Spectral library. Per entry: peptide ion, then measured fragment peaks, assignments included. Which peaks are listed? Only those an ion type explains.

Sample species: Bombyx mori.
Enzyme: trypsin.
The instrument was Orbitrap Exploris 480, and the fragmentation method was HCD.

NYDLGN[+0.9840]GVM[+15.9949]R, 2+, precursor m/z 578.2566
136.08 70 imm(Y)
158.09 3 y(1)-NH3+
175.12 19 y(1)+
250.12 100 a(2)+
261.09 22 b(2)-NH3+
278.11 46 b(2)+
322.15 3 y(2)+
375.13 5 b(3)-H2O+
376.11 10 b(3)-NH3+
393.14 31 b(3)+
478.24 23 y(4)+
529.27 12 y(5)-CH4SO+
586.30 53 y(6)-CH4SO+
593.27 13 y(5)+
633.27 3 y(6)-NH3+
650.29 46 y(6)+
699.38 29 y(7)-CH4SO+
763.38 21 y(7)+
814.41 58 y(8)-CH4SO+
860.39 3 y(8)-H2O+
878.40 30 y(8)+
Match confidence: high

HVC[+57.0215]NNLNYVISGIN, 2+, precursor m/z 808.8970
171.11 7 GI internal
173.13 2 IS-CO internal
183.11 3 IS-H2O internal
185.16 5 VI-CO internal
201.12 7 IS internal
209.14 7 a(2)+
213.16 5 VI internal
228.13 6 y(2)-H2O+
229.12 8 y(2)-NH3+
235.14 5 YV-CO internal
237.13 8 b(2)+
240.13 18 ISG-H2O internal
246.15 20 y(2)+
250.12 6 NY-CO internal
258.15 32 ISG internal
263.14 4 YV internal
278.11 4 NY internal
303.17 6 y(3)+
357.21 3 VISG internal
371.23 7 ISGI internal
372.19 3 y(4)-H2O+
373.17 5 y(4)-NH3+
389.12 3 C[+57.0215]NN internal
390.20 16 y(4)+
397.17 3 b(3)+
418.18 7 b(7)-NH3++
426.69 25 b(7)++
499.71 2 b(8)-NH3++
503.29 6 y(5)+
508.23 76 b(8)++
511.21 5 b(4)+
549.25 4 b(9)-NH3++
557.76 12 b(9)++
625.25 18 b(5)+
710.34 7 a(6)+
721.31 5 b(6)-NH3+
738.34 28 b(6)+
800.39 2 parent-NH3++
835.35 7 b(7)-NH3+
852.38 86 b(7)+
987.45 12 a(8)+
998.42 14 b(8)-NH3+
1015.44 100 b(8)+
1086.52 12 a(9)+
1097.48 14 b(9)-NH3+
1114.51 76 b(9)+
1210.57 4 b(10)-NH3+
1227.60 20 b(10)+
1296.63 3 b(11)-H2O+
1353.65 8 b(12)-H2O+
1354.63 9 b(12)-NH3+
1371.65 19 b(12)+
Match confidence: high